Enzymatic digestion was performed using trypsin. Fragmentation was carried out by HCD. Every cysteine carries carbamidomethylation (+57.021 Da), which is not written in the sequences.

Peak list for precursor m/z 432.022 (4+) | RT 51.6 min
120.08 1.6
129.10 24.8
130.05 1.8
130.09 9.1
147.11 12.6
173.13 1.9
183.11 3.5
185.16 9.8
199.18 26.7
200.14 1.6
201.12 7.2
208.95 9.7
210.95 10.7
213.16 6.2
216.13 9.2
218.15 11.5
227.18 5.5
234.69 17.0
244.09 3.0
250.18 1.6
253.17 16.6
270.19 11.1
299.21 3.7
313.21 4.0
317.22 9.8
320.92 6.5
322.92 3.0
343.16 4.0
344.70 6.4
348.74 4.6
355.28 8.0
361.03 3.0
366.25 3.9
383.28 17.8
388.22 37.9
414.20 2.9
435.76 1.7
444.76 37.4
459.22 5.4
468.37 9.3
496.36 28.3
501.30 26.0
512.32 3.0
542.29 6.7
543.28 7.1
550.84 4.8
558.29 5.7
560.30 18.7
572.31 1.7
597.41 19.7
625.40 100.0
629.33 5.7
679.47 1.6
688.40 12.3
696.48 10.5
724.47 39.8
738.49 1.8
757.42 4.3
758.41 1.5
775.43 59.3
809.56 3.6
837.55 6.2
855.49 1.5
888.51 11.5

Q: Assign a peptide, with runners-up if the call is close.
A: LRLLEVLISKQDVAK (high)

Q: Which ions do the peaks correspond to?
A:
mz,ion
147.11,y1
218.15,y2
317.22,y3
560.30,y5
688.40,y6
344.70,y6(2+)
775.43,y7
388.22,y7(2+)
888.51,y8
444.76,y8(2+)
501.30,y9(2+)
550.84,y10(2+)
270.19,b2
383.28,b3
496.36,b4
625.40,b5
313.21,b5(2+)
724.47,b6
837.55,b7
129.10,y1-18
130.09,y1-17
200.14,y2-18
201.12,y2-17
299.21,y3-18
542.29,y5-18
543.28,y5-17
757.42,y7-18
758.41,y7-17
435.76,y8-18(2+)
253.17,b2-17
366.25,b3-17
355.28,a3
468.37,a4
597.41,a5
696.48,a6
809.56,a7
185.16,int VL-28
199.18,int LL-28
213.16,int VL
216.13,int SK
227.18,int LL
244.09,int QD
343.16,int QDV
414.20,int QDVA
459.22,int SKQD
512.32,int RLLE

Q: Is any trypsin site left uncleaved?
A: The missed-cleavage count is 2, with no cut after R2 and K10.

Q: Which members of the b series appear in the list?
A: b2, b3, b4, b5, b6 and b7.

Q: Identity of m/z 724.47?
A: The identity of the m/z 724.47 peak is b6: the first 6 residues (LRLLEV), charge 1+.